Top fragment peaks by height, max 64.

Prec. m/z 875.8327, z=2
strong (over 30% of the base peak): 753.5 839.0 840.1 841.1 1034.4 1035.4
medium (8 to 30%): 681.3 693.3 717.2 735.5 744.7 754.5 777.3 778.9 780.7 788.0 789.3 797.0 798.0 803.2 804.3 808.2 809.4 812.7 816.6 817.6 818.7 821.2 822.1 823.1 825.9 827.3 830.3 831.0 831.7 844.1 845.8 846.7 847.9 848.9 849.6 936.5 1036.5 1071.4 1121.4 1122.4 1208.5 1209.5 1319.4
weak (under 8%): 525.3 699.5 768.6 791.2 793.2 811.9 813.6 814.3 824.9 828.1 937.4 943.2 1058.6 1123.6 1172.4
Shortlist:
1) ASSPAESSPEDSGY(+79.97)MR (prob. 0.75)
2) ASSPAESSPEDS(+79.97)GYMR (prob. 0.20)
The fragments leave the site open.
Protein: Insulin receptor substrate 2 (IRS2, Q9Y4H2)
Assigned peaks, assuming the first: 693.3 (y5), 808.2 (y6), 1034.4 (y8), 1121.4 (y9), 1208.5 (y10), 753.5 (y13 2+), 797.0 (y14 2+), 840.1 (y15 2+), 717.2 (b8), 814.3 (b9), 943.2 (b10), 1058.6 (b11), 791.2 (y6-NH3), 525.3 (b6-H2O), 699.5 (b8-H2O), 1035.4 (y8 iso1), 1122.4 (y9 iso1), 1209.5 (y10 iso1)

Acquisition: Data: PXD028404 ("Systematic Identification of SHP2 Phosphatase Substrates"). Sample: Homo sapiens. Experimental condition: strain: HEK293 SHP2 knockout; material: cells; genotype: SHP2 C459S/D425A substrate-trapping mutant; treatment: EGF; extract: global, PT66 phosphotyrosine antibody and PolyMAC enrichment. The proteins were cleaved with trypsin. MS2 spectra: CID, acquired on LTQ Orbitrap Velos. Fragments were measured at unit resolution, so match them within 0.5 m/z.